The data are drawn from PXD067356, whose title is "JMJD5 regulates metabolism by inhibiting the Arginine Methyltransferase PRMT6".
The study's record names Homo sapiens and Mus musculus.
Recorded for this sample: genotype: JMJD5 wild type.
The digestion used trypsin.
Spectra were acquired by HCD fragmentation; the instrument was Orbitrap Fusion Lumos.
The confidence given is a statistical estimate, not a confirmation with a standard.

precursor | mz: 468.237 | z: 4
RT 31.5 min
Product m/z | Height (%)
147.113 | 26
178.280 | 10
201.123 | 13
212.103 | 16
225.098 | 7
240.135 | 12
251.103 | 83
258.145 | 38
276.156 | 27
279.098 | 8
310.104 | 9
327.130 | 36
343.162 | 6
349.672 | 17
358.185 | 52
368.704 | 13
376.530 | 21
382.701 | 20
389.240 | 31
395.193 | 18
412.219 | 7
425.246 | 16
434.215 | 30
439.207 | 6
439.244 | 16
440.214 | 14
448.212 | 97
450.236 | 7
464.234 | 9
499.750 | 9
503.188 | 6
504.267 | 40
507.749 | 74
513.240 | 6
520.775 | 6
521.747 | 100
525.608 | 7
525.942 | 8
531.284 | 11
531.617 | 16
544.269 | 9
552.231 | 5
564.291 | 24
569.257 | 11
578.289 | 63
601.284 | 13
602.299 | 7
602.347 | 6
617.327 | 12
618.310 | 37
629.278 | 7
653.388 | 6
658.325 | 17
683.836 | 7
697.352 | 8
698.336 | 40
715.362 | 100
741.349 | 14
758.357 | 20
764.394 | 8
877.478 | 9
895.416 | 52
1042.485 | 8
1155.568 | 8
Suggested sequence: DYSHVRHFLPNDLEK - 0.99
Share of listed intensity explained: 71%; Bonds covered: 11 of 14; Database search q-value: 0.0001; Protein: Centrosomal protein of 192 kDa (CEP192, Q8TEP8); Observed mass: 1868.919 Da
Ions assigned:
m/z 147.113: y(1)
m/z 212.103: internal PN
m/z 225.098: internal SH
m/z 251.103: a(2)
m/z 258.145: y(2)-H2O
m/z 276.156: y(2)
m/z 279.098: b(2)
m/z 327.130: internal PND
m/z 343.162: internal NDL
m/z 349.672: y(6)-NH3^2
m/z 358.185: y(6)^2
m/z 389.240: y(3)
m/z 439.207: b(7)-H2O^2
m/z 440.214: internal LPND
m/z 448.212: b(7)^2
m/z 503.188: b(4)
m/z 504.267: y(4)
m/z 521.747: b(8)^2
m/z 531.284: y(13)^3
m/z 531.617: y(13)^3+i
m/z 569.257: internal PNDLE
m/z 578.289: b(9)^2
m/z 601.284: y(5)-NH3
m/z 618.310: y(5)
m/z 683.836: b(11)^2
m/z 697.352: y(6)-H2O
m/z 698.336: y(6)-NH3
m/z 715.362: y(6)
m/z 741.349: b(12)^2
m/z 758.357: b(6)
m/z 895.416: b(7)
m/z 1042.485: b(8)
m/z 1155.568: b(9)